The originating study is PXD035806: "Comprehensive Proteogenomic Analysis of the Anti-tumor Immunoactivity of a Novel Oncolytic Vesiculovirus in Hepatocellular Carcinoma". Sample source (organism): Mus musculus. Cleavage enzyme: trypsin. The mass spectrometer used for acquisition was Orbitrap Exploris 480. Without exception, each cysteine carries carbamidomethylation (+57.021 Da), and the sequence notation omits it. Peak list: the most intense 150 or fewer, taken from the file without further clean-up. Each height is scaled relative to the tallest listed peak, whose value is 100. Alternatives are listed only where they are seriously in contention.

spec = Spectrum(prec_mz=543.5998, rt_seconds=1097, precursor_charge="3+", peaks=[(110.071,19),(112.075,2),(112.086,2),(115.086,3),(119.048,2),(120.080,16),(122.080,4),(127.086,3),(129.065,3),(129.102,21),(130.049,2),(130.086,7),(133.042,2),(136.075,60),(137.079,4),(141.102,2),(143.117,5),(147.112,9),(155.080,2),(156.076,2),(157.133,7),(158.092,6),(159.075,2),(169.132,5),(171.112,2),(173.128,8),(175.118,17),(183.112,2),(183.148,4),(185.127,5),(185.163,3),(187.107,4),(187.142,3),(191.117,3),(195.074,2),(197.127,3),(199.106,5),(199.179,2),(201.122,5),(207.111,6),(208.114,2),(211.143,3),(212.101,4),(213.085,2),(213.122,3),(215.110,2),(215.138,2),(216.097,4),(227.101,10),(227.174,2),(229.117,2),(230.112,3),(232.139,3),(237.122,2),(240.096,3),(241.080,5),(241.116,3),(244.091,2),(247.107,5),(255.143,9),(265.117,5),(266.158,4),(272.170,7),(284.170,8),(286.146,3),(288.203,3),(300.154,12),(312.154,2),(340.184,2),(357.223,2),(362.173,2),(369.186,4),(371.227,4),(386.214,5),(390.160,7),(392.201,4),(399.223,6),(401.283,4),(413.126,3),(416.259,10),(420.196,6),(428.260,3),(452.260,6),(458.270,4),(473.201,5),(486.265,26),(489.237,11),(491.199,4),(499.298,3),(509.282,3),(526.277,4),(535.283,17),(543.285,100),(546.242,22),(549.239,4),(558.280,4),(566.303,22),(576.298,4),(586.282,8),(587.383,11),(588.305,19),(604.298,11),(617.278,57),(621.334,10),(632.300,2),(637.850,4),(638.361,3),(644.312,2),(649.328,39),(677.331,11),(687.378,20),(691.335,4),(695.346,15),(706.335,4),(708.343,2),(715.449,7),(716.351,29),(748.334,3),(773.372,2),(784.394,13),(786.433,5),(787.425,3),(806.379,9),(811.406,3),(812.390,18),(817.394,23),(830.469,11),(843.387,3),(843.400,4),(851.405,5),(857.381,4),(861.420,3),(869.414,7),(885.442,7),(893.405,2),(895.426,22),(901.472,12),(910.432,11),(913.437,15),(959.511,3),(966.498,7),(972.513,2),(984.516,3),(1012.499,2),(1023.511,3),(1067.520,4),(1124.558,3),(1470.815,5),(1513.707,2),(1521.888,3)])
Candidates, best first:
1) RSLEYYTVACNPR [0.99]
Formula: C70H109N21O22S
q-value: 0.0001
Observed mass: 1627.778 Da
Order not fixed by the main ion series: R1-L3
Identified fragments: 112.086 immonium R-17, 133.042 immonium C(cam), 136.075 immonium Y, 137.079 immonium Y+i, 158.092 y1-17, 175.118 y1, 255.143 y2-17, 272.170 y2, 357.223 b3, 369.186 y3-17, 386.214 y3, 458.270 a4, 486.265 b4, 546.242 y4, 617.278 y5, 621.334 a5, 632.300 b5-17, 649.328 b5, 716.351 y6, 784.394 a6, 812.390 b6, 817.394 y7, 885.442 a7, 895.426 b7-18, 913.437 b7, 984.516 a8, 1012.499 b8